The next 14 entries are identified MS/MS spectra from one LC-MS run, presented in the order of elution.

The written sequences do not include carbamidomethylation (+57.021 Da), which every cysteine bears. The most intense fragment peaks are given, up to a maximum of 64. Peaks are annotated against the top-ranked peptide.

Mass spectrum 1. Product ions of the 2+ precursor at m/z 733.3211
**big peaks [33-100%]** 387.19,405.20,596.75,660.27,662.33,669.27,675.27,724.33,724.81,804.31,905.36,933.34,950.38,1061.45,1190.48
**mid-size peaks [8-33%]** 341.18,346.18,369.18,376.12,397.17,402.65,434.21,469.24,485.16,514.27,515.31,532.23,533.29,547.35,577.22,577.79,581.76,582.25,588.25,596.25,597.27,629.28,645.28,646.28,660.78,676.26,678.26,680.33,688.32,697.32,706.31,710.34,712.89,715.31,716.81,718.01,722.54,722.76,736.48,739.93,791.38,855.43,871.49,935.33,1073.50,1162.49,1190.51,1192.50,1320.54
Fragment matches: 387.19: y3-H2O, 402.65: b6++, 405.20: y3, 533.29: y4, 646.28: y10-H2O++, 660.27: b10++, 662.33: y5, 675.27: b5, 724.33: parent-H2O++, 724.81: parent-NH3++, 791.38: y6, 804.31: b6, 905.36: a7, 933.34: b7, 1061.45: b8, 1162.49: a9, 1190.48: b9
Suggested sequence: RGCWDEEKEEK
Conf.: very high, 99%
Next best: nothing close
Intensity explained: 51% | Backbone bonds with an ion: 6 of 10 | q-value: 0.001 | Neutral mass: 1464.628 Da

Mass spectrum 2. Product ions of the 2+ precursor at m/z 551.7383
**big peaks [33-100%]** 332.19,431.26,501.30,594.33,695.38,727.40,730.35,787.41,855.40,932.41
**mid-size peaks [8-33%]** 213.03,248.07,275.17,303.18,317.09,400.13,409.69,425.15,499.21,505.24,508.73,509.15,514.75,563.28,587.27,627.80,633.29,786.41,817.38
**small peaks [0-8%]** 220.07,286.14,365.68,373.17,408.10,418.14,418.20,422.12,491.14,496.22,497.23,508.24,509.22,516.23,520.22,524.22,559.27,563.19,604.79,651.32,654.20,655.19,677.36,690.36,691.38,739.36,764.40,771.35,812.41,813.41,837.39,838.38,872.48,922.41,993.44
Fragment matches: 220.07: a2, 248.07: b2, 275.17: y3, 332.19: y4, 408.10: b3, 422.12: CCT internal, 425.15: CTY internal, 431.26: y5, 491.14: b4-H2O, 499.21: y9-H2O++, 509.15: b4, 524.22: CTYV internal, 594.33: y6, 654.20: b5-H2O, 677.36: y7-H2O, 695.38: y7, 837.39: y8-H2O, 838.38: y8-NH3, 855.40: y8
Suggested sequence: SCCTYVGAGK
Conf.: very high, 99%
Next best: nothing close
Intensity explained: 42% | Backbone bonds with an ion: 6 of 9 | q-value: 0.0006 | Neutral mass: 1101.462 Da

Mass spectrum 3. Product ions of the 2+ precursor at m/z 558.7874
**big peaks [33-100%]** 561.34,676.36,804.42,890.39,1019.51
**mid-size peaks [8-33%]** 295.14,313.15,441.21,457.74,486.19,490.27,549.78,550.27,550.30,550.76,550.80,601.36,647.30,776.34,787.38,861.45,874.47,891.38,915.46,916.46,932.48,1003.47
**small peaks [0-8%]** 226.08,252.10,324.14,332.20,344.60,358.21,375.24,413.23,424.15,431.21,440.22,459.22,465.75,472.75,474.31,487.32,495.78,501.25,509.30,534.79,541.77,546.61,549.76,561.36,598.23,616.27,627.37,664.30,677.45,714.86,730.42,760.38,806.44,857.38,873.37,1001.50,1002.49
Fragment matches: 295.14: b3-H2O, 313.15: b3, 375.24: y3, 441.21: b4, 457.74: y8-H2O++, 474.31: y4, 501.25: y9-H2O++, 561.34: y5, 676.36: y6, 804.42: y7, 915.46: y8-NH3, 932.48: y8, 1001.50: y9-H2O, 1002.49: y9-NH3, 1019.51: y9
Suggested sequence: PSQQDSVTVR
Conf.: very high, 99%
Next best: nothing close
Intensity explained: 46% | Backbone bonds with an ion: 7 of 9 | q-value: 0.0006 | Neutral mass: 1115.560 Da

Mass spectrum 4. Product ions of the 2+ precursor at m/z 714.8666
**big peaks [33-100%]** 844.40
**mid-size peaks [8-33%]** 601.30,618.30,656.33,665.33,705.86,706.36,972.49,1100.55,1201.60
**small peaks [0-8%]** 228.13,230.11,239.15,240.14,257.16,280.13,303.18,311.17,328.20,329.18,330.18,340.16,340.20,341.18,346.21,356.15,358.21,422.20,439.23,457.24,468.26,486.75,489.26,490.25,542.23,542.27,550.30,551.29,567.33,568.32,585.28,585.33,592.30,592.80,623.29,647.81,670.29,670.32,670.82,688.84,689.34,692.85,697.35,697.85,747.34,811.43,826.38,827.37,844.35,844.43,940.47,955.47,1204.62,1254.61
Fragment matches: 228.13: b2, 230.11: QT internal, 257.16: QK internal, 303.18: y2, 311.17: b3-H2O, 329.18: b3, 340.20: TQK-H2O internal, 356.15: PEE internal, 358.21: TQK internal, 439.23: b4-H2O, 457.24: b4, 486.75: y7++, 489.26: y3, 542.27: y8-NH3++, 567.33: b5-H2O, 568.32: b5-NH3, 585.33: b5, 592.30: y9-H2O++, 592.80: y9-NH3++, 601.30: y9++, 618.30: y4, 656.33: y10-H2O++, 665.33: y10++, 670.29: PEEWQ internal, 705.86: parent-H2O++, 706.36: parent-NH3++, 747.34: y5, 811.43: b7, 826.38: y6-H2O, 827.37: y6-NH3, 844.40: y6, 940.47: b8, 955.47: y7-NH3, 972.49: y7, 1100.55: y8, 1201.60: y9, 1254.61: b10
Suggested sequence: VQTQKPEEWQR
Conf.: very high, 99%
Next best: nothing close
Intensity explained: 84% | Backbone bonds with an ion: 10 of 10 | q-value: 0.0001 | Neutral mass: 1427.719 Da

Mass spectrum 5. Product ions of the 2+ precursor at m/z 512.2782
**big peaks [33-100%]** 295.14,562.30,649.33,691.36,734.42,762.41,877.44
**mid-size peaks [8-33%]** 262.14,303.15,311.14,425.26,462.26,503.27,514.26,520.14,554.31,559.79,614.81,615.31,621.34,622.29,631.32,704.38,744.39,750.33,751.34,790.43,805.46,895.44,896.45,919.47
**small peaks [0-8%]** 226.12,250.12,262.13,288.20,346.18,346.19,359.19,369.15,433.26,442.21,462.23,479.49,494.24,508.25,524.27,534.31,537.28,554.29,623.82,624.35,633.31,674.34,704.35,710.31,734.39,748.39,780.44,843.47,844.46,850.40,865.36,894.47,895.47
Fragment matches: 262.14: y2, 303.15: b2-NH3, 433.26: b3, 462.26: y4, 503.27: parent-H2O++, 534.31: a4, 562.30: b4, 621.34: a5, 631.32: b5-H2O, 649.33: b5, 704.38: y6, 734.42: a6, 762.41: b6, 843.47: y7-NH3, 877.44: b7
Suggested sequence: YRIESIDK
Conf.: very high, 98%
Next best: nothing close
Intensity explained: 53% | Backbone bonds with an ion: 6 of 7 | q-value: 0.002 | Neutral mass: 1022.542 Da

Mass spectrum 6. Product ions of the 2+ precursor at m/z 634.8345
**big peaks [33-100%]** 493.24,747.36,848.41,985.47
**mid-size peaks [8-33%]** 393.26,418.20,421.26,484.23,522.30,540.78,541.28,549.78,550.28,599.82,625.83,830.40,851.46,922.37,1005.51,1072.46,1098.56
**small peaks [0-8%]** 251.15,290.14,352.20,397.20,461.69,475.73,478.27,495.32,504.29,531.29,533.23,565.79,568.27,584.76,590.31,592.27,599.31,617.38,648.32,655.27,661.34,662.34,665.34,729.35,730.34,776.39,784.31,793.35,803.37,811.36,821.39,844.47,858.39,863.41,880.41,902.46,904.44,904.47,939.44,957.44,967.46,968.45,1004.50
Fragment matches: 251.15: IH internal, 290.14: y2, 352.20: IHT internal, 393.26: a4, 418.20: y3, 421.26: b4, 484.23: y8-H2O++, 493.24: y8++, 504.29: b5-H2O, 522.30: b5, 533.23: y4, 540.78: y9-H2O++, 541.28: y9-H2O++ iso1, 549.78: y9++, 550.28: y9++ iso1, 590.31: y10-H2O++, 599.31: y10++, 617.38: b6-H2O, 625.83: parent-H2O++, 729.35: y6-H2O, 730.34: y6-NH3, 747.36: y6, 830.40: y7-H2O, 848.41: y7, 851.46: b8, 967.46: y8-H2O, 968.45: y8-H2O iso1, 985.47: y8, 1098.56: y9
Suggested sequence: AVIHTLTDQDR
Conf.: very high, 99%
Next best: nothing close
Intensity explained: 78% | Backbone bonds with an ion: 8 of 10 | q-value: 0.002 | Neutral mass: 1267.654 Da

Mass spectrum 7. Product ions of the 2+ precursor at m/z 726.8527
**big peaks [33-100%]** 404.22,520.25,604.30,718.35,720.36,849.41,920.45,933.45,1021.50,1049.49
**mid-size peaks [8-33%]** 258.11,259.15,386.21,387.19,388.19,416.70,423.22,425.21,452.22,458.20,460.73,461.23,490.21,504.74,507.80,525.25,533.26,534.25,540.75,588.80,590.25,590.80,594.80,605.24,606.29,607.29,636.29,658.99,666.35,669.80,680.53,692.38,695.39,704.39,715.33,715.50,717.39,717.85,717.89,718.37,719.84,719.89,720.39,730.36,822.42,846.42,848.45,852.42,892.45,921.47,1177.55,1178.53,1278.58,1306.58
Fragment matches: 258.11: EQ internal, 386.21: y3-H2O, 387.19: y3-NH3, 404.22: y3, 425.21: b7++, 460.73: b8++, 520.25: b4, 525.25: b9++, 533.26: y4, 590.25: b5-NH3, 604.30: y5, 607.29: b5, 692.38: a6, 715.33: y6-H2O, 717.85: parent-H2O++, 718.35: parent-NH3++, 720.36: b6, 846.42: y7, 849.41: b7, 892.45: a8, 920.45: b8, 933.45: y8, 1021.50: a9, 1049.49: b9, 1177.55: b10, 1278.58: y11-H2O, 1306.58: b11
Suggested sequence: RFTDSLEAEQEK
Conf.: very high, 99%
Next best: nothing close
Intensity explained: 68% | Backbone bonds with an ion: 8 of 11 | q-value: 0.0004 | Neutral mass: 1451.691 Da

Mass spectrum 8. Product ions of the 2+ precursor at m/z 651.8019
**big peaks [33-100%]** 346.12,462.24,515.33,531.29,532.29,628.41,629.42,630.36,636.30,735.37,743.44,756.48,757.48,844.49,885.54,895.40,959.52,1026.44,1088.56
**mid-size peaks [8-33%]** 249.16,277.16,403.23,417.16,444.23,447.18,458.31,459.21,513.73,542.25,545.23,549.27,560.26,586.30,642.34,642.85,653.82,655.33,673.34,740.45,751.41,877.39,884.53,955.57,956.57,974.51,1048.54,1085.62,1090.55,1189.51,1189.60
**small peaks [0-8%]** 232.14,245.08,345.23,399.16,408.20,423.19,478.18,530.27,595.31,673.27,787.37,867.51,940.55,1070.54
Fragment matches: 249.16: a2, 277.16: b2, 408.20: b3, 444.23: y4-H2O, 462.24: y4, 478.18: MCVS internal, 513.73: y9++, 549.27: y5, 636.30: y6, 735.37: y7, 877.39: y8-H2O, 895.40: y8, 1026.44: y9, 1189.51: y10
Suggested sequence: LYMCVSSPSMK
Conf.: very high, 99%
Next best: nothing close
Intensity explained: 32% | Backbone bonds with an ion: 7 of 10 | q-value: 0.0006 | Neutral mass: 1301.589 Da

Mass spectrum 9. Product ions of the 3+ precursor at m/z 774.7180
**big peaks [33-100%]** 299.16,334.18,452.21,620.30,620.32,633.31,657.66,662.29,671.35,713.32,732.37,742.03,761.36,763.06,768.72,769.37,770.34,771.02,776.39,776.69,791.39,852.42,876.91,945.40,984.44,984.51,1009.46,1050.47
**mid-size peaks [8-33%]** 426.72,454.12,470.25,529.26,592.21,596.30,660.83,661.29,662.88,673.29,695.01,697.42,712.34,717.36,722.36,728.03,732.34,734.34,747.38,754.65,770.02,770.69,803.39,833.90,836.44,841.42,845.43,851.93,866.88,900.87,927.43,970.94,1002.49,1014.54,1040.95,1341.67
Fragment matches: 452.21: b4, 596.30: b11++, 620.30: b6, 633.31: y5, 660.83: b12++, 671.35: y11++, 695.01: y18+++, 717.36: b7, 768.72: parent-H2O+++, 803.39: y13++, 836.44: b15-H2O++, 845.43: b15++, 851.93: y14++, 984.51: y17++, 1002.49: y8, 1341.67: y11
Suggested sequence: [Gln->pyro-Glu]-QKDPPAPYTPLEQQIYDHAK
Conf.: high, 90%
Next best: nothing close
Intensity explained: 24% | Backbone bonds with an ion: 9 of 19 | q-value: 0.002 | Neutral mass: 2321.132 Da

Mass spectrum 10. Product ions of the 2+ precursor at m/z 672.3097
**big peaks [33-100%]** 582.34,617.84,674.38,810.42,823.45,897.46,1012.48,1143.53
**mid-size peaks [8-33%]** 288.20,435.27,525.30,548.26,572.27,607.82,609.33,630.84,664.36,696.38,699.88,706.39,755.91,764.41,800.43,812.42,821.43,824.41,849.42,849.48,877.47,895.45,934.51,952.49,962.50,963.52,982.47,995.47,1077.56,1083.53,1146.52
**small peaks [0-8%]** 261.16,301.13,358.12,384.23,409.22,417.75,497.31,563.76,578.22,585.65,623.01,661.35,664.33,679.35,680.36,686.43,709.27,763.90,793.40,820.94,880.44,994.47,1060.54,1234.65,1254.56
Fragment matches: 288.20: y2, 435.27: y3, 572.27: y9++, 582.34: y4, 696.38: y5, 793.40: y6-NH3, 810.42: y6, 897.46: y7, 994.47: y8-H2O, 995.47: y8-NH3, 1012.48: y8, 1143.53: y9, 1254.56: y10-H2O
Suggested sequence: AEMDSNNFFLR
Conf.: very high, 99%
Next best: nothing close
Intensity explained: 37% | Backbone bonds with an ion: 8 of 10 | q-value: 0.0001 | Neutral mass: 1342.605 Da
Apparently also in the isolation window: LFTSAYLQMNR (2+, m/z 672.34): 261.16: b2, 548.26: y4, 824.41: y6, 895.45: y7, 982.47: y8, 1083.53: y9

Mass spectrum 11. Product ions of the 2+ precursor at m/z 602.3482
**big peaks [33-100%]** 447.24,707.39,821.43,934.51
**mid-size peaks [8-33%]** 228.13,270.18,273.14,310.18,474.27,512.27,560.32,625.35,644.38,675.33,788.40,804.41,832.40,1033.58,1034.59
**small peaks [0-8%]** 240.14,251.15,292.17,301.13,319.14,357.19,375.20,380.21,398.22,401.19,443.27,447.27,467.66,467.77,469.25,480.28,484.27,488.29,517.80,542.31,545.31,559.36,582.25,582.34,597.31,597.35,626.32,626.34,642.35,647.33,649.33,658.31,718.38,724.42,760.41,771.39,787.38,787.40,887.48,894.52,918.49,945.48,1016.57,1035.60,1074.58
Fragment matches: 228.13: IN internal, 251.15: IH internal, 270.18: b3, 273.14: HY-CO internal, 301.13: HY internal, 310.18: y2, 375.20: INF internal, 398.22: FIH internal, 447.24: y3, 467.77: y7++, 474.27: VINF internal, 480.28: b5-NH3, 488.29: INFI internal, 542.31: y4-H2O, 560.32: y4, 644.38: b6, 707.39: y5, 804.41: y6-NH3, 821.43: y6, 894.52: b8, 934.51: y7, 1033.58: y8, 1034.59: y8 iso1
Suggested sequence: GLVINFIHYK
Conf.: very high, 99%
Next best: nothing close
Intensity explained: 68% | Backbone bonds with an ion: 7 of 9 | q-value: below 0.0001 | Neutral mass: 1202.682 Da

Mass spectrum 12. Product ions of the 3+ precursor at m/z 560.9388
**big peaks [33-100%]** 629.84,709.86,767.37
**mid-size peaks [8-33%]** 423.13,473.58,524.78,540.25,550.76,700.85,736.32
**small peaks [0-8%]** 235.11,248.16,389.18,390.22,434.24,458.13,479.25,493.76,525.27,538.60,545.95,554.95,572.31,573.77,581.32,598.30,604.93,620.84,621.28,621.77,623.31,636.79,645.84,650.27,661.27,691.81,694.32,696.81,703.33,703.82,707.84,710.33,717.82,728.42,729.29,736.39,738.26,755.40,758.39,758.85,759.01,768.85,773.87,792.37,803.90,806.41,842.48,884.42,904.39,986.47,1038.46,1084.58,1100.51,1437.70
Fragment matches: 235.11: a2, 248.16: y2, 389.18: TWT internal, 423.13: b3, 434.24: y3, 524.78: y8++, 572.31: y9-H2O++, 573.77: b9++, 581.32: y9++, 620.84: y10-H2O++, 629.84: y10++, 700.85: y11-H2O++, 709.86: y11++, 758.85: b12-H2O++, 767.37: y12++, 904.39: b7
Suggested sequence: FDCPIRDIETWTK
Conf.: very high, 99%
Next best: nothing close
Intensity explained: 54% | Backbone bonds with an ion: 9 of 12 | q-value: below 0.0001 | Neutral mass: 1679.795 Da

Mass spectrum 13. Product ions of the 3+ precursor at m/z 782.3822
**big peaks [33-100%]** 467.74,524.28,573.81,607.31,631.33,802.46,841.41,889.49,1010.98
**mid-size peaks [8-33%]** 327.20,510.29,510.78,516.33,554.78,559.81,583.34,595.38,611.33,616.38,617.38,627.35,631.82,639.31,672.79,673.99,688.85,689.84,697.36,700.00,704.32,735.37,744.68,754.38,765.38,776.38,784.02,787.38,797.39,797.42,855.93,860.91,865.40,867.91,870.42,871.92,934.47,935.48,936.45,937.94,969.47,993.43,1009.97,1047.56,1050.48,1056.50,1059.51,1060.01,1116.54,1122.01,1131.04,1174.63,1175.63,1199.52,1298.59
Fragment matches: 327.20: b3, 467.74: b7++, 524.28: b8++, 573.81: b9++, 583.34: a5, 607.31: y5, 611.33: b5, 631.33: b10++, 688.85: b11++, 754.38: y6, 776.38: parent-H2O+++, 787.38: b13-H2O++, 797.42: b6, 841.41: y7, 860.91: b14-H2O++, 867.91: y14++, 934.47: b7, 936.45: y15++, 969.47: y8, 1009.97: y16++, 1047.56: b8, 1056.50: b17++, 1059.51: y17++, 1060.01: y17++ iso1, 1116.54: y18++, 1199.52: y10, 1298.59: y11
Suggested sequence: INVFHWHLVDDQSFPFESK
Conf.: very high, 99%
Next best: nothing close
Intensity explained: 55% | Backbone bonds with an ion: 15 of 18 | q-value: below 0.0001 | Neutral mass: 2344.125 Da

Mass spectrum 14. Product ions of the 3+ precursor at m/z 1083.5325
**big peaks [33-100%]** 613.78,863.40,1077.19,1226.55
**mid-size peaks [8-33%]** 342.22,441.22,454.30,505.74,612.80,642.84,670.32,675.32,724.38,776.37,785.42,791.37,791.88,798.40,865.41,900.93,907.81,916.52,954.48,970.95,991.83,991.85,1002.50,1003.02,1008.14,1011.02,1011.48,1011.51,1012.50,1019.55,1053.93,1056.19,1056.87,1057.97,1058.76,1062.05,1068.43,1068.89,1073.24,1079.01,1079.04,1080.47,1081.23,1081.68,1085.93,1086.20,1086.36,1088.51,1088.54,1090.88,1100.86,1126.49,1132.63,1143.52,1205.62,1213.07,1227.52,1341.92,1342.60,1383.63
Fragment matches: 441.22: y3, 454.30: b4, 675.32: y5, 724.38: b13++, 776.37: y6, 863.40: y7, 954.48: b17++, 1002.50: b18-NH3++, 1008.14: y26+++, 1011.02: b18++, 1011.51: b18++ iso1, 1019.55: b9, 1132.63: b10
Suggested sequence: LLNILEEHGIGEEFANQLIDHSTAYEHR
Conf.: high, 90%
Next best: nothing close
Intensity explained: 24% | Backbone bonds with an ion: 11 of 27 | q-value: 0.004 | Neutral mass: 3247.576 Da

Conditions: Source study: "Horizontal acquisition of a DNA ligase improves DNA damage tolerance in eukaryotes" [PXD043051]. Species: Adineta vaga. Recorded for this sample: material: whole animal soluble protein extract. The proteins underwent trypsin digestion. MS instrument: timsTOF Pro.